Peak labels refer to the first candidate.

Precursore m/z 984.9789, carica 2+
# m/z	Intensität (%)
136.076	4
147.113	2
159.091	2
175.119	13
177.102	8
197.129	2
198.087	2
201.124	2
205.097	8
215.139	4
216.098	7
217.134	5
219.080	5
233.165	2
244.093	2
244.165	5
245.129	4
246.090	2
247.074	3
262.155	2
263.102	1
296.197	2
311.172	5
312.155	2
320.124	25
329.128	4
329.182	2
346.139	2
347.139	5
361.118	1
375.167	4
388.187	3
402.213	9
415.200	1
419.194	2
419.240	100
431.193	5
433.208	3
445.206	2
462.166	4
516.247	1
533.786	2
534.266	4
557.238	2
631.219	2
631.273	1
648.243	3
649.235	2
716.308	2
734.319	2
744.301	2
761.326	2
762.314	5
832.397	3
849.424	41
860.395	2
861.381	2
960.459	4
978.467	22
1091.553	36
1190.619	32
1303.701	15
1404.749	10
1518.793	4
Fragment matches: 419.240 y3, 849.424 y7, 1091.553 y9, 1190.619 y10, 320.124 b3, 978.467 y8, 1303.701 y11, 175.119 y1, 1404.749 y12, 402.213 y3-17, 177.102 a2, 205.097 b2, 216.098 internal NT, 762.314 b7-17, 347.139 internal MNT, 311.172 internal NTL-18, 431.193 internal PFAD, 217.134 internal PF-28, 219.080 internal DM-28, 1518.793 y13, 329.128 internal MNT-18, 462.166 internal DMNT, 960.459 y8-18, 534.266 y4, 245.129 internal PF, 215.139 internal TL, 648.243 b6-18, 832.397 y7-17, 247.074 internal DM, 761.326 b7-18, 198.087 internal NT-18, 329.182 internal NTL, 197.129 internal TL-18, 861.381 b8-17, 860.395 b8-18, 246.090 internal MN, 445.206 internal EPFA, 361.118 internal DMN, 263.102 internal FD
Putative peptide: GFDMNTLVIEPFADPFR (almost certain, 99%)
Mods: none; Elemental formula: C91H133N21O26S; Calculated monoisotopic mass: 1967.9451 Da; Mass error: -1.0 ppm; Explained intensity: 88%; Bond coverage: 12 of 16

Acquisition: Digestion protease: trypsin. MS instrument: Q Exactive | fragmentation: HCD.